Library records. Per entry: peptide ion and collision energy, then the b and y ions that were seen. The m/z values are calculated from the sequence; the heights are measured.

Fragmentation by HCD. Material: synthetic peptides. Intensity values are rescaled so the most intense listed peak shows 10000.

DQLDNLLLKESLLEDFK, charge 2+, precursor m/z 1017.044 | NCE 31
(147.11 3118) y1, (244.09 10000) b2, (294.18 8770) y2, (357.18 2281) b3, (409.21 3110) y3
(472.20 1545) b4, (538.25 2495) y4, (586.25 1711) b5, (635.34 461) b11^2+, (651.33 2617) y5
(699.33 5215) b6, (764.42 1262) y6, (781.45 2360) y13^2+, (812.41 1693) b7, (838.96 1440) y14^2+
(851.45 3198) y7, (895.50 1921) y15^2+, (925.50 1006) b8, (959.53 1371) y16^2+, (980.49 4143) y8
(1108.59 5415) y9, (1182.64 1122) b10, (1221.67 6436) y10, (1269.67 733) b11, (1334.76 5347) y11
(1382.75 573) b12, (1447.84 1797) y12, (1495.84 443) b13, (1561.88 1142) y13, (1624.88 817) b14
(1676.91 1403) y14, (1739.91 1268) b15, (1789.99 608) y15

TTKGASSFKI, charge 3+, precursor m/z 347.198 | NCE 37
(132.10 2206) y1, (203.10 671) b2, (260.20 10000) y2, (388.22 720) b4, (407.27 1217) y3
(459.26 293) b5, (494.30 703) y4, (581.33 347) y5, (709.39 765) y7

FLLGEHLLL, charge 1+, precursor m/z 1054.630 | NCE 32
(261.16 1545) b2, (374.24 560) b3, (495.33 2203) y4, (560.31 855) b5, (697.37 10000) b6
(794.48 563) y7, (810.45 7266) b7, (923.53 3269) b8